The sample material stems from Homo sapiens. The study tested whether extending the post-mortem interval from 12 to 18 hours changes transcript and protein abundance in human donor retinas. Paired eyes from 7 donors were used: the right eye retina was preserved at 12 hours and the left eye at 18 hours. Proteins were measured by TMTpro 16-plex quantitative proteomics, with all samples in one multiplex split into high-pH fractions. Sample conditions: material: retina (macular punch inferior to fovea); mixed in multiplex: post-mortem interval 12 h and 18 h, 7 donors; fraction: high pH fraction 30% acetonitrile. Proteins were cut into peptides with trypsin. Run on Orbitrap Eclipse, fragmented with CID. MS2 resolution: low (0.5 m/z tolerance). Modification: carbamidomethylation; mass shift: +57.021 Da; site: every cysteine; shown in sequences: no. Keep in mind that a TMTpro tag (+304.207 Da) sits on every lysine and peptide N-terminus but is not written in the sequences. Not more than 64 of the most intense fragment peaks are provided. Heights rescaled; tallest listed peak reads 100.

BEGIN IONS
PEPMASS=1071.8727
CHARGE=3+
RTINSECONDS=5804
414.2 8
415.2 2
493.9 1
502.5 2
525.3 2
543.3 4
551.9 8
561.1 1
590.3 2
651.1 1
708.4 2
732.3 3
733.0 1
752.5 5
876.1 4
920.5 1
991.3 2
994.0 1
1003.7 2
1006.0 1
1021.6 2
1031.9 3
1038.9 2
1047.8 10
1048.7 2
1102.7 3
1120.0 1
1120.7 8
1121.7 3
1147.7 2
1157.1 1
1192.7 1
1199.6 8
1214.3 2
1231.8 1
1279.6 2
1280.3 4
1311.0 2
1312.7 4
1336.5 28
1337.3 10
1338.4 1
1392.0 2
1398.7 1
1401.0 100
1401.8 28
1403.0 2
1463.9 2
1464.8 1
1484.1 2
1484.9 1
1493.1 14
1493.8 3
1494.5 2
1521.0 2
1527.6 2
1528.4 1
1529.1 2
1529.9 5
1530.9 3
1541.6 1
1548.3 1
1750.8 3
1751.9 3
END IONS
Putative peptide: IGYNPATVPFVPISGWHGDNMLEPSPN - 0.99
Formula: C141[13C]7H218N34[15N]2O42S
Monoisotopic mass: 3212.5926 Da
Cleavages seen: 8 of 26
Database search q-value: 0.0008
Protein: Elongation factor 1-alpha 2 (EEF1A2, Q05639)
Protein positions: 181-207
Neutral mass: 3212.596 Da
What each peak is: 414.2 y4, 415.2 y4 iso1, 543.3 y5, 752.5 b4, 876.1 y16^2, 1047.8 y19^2, 1102.7 b8-H2O, 1120.7 b8, 1121.7 b8 iso1, 1147.7 y21^2, 1199.6 b9-H2O, 1214.3 b20^2, 1336.5 b22^2, 1401.0 b23^2, 1463.9 b11, 1464.8 b11 iso1, 1493.1 b25^2, 1750.8 y16, 1751.9 y16 iso1